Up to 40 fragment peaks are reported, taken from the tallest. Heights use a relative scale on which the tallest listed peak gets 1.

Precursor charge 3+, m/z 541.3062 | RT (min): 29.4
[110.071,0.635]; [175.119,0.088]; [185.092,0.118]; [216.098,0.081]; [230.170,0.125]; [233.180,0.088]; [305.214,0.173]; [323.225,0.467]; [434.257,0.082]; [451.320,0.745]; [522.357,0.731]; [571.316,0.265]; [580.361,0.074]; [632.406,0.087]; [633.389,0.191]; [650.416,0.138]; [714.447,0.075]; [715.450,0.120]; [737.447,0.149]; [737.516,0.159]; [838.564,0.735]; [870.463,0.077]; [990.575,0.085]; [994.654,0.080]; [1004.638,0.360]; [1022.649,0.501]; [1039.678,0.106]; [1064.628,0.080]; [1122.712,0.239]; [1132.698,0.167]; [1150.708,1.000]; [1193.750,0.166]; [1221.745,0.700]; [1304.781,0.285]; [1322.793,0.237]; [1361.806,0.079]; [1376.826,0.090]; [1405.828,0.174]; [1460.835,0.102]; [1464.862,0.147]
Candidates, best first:
1. [TMTpro]-EHLEGATEK[TMTpro] 0.99
Modifications: a TMTpro tag on the N-terminus and a TMTpro tag on K9; Matched intensity: 20%; Backbone bonds with an ion: 5 of 8; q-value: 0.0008; Precursor neutral mass: 1620.897 Da; Order not fixed by the main ion series: L3-G5, A6-T7
Explained peaks:
110.071	imm. H
305.214	cleaved tag
434.257	b1
451.320	y1
571.316	b2
580.361	y2
870.463	b5

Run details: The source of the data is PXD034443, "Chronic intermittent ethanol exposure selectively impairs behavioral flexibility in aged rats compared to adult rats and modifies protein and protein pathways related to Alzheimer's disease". Origin (species): Rattus norvegicus. Cleaved with trypsin. The data come from Q Exactive HF.